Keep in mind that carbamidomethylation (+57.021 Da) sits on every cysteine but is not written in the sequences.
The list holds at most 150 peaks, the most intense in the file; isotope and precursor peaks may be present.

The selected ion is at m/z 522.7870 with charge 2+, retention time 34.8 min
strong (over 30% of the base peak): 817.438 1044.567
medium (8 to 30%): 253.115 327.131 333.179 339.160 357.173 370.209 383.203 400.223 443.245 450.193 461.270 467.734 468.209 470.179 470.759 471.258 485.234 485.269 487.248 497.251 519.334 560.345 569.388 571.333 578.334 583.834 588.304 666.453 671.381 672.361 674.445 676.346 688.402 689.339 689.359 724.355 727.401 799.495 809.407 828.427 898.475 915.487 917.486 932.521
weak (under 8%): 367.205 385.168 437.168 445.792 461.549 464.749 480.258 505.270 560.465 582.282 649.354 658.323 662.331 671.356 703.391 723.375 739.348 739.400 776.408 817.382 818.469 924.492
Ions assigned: {"333.179": "y3", "461.270": "y4", "560.345": "y5", "688.402": "y6", "817.438": "y7", "357.173": "b3", "485.234": "b4", "898.475": "b8", "671.381": "y6-NH3", "400.223": "y7-H2O++", "339.160": "b3-H2O", "468.209": "b4-NH3", "809.407": "b7-H2O", "1044.567": "prec", "471.258": "int(QVKD)", "485.269": "int(EQVK)"}
Suggested sequence: NIEQVKDAK - 99%
Mods: none
Formula: C44H77N13O16
Matched intensity: 40%
Backbone bonds with an ion: 6 of 8
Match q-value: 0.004
Observed mass: 1043.559 Da
Termini: one end was not made by the enzyme

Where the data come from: The sample derives from Flavobacterium johnsoniae. The digesting enzyme was trypsin. These spectra were measured on timsTOF Pro.